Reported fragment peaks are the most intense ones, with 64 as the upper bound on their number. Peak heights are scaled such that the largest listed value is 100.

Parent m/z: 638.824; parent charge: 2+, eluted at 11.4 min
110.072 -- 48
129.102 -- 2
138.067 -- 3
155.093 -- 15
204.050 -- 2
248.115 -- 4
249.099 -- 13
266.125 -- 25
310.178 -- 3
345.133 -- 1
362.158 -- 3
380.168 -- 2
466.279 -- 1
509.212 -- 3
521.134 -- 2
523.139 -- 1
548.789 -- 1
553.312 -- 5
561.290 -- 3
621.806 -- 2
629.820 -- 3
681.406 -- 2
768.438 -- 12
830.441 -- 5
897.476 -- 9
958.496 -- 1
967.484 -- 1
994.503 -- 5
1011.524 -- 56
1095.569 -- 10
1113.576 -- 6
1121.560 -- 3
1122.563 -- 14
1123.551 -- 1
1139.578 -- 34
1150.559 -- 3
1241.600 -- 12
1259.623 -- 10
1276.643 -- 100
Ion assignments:
310.18 → y2 +KY
466.28 → y3 +R
553.31 → y4 +S
681.41 → y5 +K
768.44 → y6 +S
897.48 → y7 +E
1011.52 → y8 +N
1139.58 → y9 +Q
266.13 → b2 +HQ
380.17 → b3 +N
509.21 → b4 +E
1095.57 → b9
994.50 → y8-17
1122.56 → y9-17
561.29 → y9-18^2
248.12 → b2-18
249.10 → b2-17
362.16 → b3-18
629.82 → p-18^2
1276.64 → p
110.07 → immonium H
Putative IDs: {"HQNESKSRKY": "99%"}
Molecular formula: C53H85N19O18
Monoisotopic mass: 1275.6320 Da
Share of listed intensity explained: 83%
Cleavages seen: 9 of 9
From protein: Transformation/transcription domain-associated protein (TRRAP, Q9Y4A5)
Protein's organism: Homo sapiens

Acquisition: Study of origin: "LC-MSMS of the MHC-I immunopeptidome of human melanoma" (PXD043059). Organism: Homo sapiens. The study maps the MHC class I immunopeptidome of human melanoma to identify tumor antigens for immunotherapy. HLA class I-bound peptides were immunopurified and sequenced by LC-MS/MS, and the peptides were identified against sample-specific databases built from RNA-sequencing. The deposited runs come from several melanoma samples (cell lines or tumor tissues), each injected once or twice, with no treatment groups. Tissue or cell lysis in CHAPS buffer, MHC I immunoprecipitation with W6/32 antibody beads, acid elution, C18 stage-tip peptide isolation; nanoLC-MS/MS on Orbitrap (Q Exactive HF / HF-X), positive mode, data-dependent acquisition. The sample: extract: MHC class I immunoprecipitated peptides. The workflow contained no protease digestion step.